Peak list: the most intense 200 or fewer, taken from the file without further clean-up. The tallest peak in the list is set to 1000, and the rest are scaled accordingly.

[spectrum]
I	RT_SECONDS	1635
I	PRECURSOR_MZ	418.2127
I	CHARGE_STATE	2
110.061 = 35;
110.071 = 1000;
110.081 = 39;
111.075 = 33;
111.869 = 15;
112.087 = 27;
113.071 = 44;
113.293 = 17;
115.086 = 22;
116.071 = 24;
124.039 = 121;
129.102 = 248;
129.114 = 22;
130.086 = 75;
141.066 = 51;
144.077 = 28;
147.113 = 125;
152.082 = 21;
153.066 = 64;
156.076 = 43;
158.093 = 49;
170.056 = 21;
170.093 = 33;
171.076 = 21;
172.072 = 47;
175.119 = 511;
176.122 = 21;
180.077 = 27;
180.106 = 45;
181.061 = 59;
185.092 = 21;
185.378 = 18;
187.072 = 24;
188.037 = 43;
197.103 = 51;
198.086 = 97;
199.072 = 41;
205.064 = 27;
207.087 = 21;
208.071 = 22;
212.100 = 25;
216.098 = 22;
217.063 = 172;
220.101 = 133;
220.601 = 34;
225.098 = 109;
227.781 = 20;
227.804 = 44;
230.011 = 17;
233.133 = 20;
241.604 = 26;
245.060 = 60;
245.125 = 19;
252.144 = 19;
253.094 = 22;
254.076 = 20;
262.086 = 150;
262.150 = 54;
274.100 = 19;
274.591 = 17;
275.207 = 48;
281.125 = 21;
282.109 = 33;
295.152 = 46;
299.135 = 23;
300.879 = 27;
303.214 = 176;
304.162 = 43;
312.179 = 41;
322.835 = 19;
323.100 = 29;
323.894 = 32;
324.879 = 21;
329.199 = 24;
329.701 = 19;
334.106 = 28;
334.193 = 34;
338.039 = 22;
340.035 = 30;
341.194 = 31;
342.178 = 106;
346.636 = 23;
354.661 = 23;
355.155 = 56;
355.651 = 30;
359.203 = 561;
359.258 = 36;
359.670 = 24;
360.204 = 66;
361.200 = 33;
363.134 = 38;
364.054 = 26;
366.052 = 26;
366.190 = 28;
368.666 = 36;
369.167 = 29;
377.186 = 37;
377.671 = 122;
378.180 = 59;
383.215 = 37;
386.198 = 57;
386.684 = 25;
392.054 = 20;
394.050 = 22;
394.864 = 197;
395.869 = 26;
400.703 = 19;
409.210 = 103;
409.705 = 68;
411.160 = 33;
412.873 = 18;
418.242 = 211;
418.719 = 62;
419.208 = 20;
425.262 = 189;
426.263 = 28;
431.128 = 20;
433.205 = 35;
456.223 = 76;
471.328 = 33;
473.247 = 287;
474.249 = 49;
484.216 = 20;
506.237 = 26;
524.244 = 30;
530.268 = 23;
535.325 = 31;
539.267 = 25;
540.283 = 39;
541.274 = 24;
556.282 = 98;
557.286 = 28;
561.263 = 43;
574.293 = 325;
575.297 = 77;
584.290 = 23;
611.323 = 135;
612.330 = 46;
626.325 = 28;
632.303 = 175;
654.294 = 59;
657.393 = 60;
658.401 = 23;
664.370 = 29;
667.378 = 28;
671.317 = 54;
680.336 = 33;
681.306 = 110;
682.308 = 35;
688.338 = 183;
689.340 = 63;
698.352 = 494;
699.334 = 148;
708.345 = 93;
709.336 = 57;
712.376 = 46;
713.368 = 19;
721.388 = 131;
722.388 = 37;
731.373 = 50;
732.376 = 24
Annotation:
110.071 imm H
111.075 imm H M+1
112.087 imm R-NH3
129.114 imm R
158.093 y1-NH3
175.119 y1
176.122 y1 M+1
197.103 a2
207.087 b2-H2O
225.098 b2
274.100 internal SAD
295.152 y2-NH3
312.179 y2
409.210 precursor-H2O++
409.705 precursor-NH3++
411.160 b4
425.262 y3
426.263 y3 M+1
506.237 b5-H2O
524.244 b5
540.283 y4
611.323 y5
612.330 y5 M+1
680.336 y6-H2O
698.352 y6
Candidates:
* HSADLHR, 99%
Chemical formula: C34H54N14O11; Theoretical neutral mass: 834.4096 Da; Precursor error: +1.4 ppm; Intensity explained: 29%; Cleavages seen: 6 of 6; Protein: Oxidoreductase NAD-binding domain-containing protein 1 (Oxnad1, Q8VE38); Protein positions: 189-195; Precursor neutral mass: 834.411 Da; Residues the ladder does not order: none
Likely interfering peptide: M[+15.9949]NTNPSR (2+), giving b2 262.086, y2 262.150, y3 359.203, b3 363.134, y4 473.247, y5 574.293, y6 688.338

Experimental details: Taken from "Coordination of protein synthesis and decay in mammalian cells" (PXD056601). The material is from Mus musculus. Protein cleavage by trypsin. Fragmentation: HCD; instrument: Orbitrap Exploris 480.